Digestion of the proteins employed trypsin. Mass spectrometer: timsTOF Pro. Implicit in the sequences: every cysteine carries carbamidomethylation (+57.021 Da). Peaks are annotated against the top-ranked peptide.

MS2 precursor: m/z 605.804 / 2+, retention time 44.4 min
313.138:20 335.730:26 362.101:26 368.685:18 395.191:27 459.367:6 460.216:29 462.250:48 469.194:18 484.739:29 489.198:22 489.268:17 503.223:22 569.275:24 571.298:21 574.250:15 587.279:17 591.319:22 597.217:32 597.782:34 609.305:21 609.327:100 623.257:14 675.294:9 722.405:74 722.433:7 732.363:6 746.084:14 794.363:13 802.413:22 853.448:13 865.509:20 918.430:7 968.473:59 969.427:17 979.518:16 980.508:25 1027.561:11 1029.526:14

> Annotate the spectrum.
y_4: 462.250
y_8++: 484.739
b_4: 489.198
y_5-H2O: 591.319
y_5: 609.327
y_6: 722.405
y_7: 853.448
y_8: 968.473

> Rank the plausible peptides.
EIDMLFDVTK
Conf.: very high, 99%